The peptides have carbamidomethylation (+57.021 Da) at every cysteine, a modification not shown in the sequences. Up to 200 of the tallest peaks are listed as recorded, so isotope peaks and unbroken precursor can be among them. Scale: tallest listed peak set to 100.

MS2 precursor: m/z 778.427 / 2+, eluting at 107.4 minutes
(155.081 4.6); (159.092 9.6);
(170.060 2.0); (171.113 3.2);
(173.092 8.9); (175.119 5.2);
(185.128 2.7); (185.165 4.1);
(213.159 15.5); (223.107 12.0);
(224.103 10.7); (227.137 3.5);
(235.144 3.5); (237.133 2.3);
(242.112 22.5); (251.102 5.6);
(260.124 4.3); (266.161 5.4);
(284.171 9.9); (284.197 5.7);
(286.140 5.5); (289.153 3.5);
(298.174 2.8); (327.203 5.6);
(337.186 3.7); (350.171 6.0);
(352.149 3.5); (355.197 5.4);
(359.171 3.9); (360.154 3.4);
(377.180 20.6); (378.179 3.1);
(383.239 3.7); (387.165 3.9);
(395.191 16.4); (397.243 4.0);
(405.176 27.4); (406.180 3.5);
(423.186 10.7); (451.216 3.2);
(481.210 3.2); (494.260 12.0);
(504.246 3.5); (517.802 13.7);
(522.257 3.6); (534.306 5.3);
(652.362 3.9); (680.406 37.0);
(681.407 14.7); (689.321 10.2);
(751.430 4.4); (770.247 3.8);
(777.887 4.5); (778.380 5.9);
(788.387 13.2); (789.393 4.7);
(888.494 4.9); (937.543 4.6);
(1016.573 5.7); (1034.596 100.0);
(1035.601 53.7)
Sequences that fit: {"ATSYVPGSIPSIVHK": 0.99}
Modifications: none
Calculated monoisotopic mass: 1554.8406 Da
Share of listed intensity explained: 72%
Bond coverage: 8 of 14
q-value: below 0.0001
Residues the ladder does not order: A1-T2, G7-I9, P10-I12, H14-K15
Peak identities:
  155.081 b2-H2O
  173.092 b2
  185.165 int IV-CO
  213.159 int IV
  223.107 int SY-CO
  237.133 int VH
  242.112 b3-H2O
  251.102 int SY
  260.124 b3
  266.161 y2-H2O
  284.171 y2
  298.174 int SIP
  350.171 int SYV
  352.149 int TSY
  355.197 int PGSI
  383.239 y3
  395.191 a4
  397.243 int PSIV
  405.176 b4-H2O
  406.180 b4-H2O isotope
  423.186 b4
  451.216 int TSYV
  494.260 a5
  504.246 b5-H2O
  517.802 y10^2
  522.257 b5
  534.306 int PSIVH
  680.406 y6
  681.407 y6 isotope
  937.543 y9
  1034.596 y10
  1035.601 y10 isotope

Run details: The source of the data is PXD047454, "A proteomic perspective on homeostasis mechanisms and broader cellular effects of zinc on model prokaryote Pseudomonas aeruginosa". The sample derives from Pseudomonas aeruginosa PAO1. Sample conditions: material: cells; medium: M9 minimal medium; time: 16 h (mid-log phase). The protease here was trypsin. Instrument of acquisition: Q Exactive.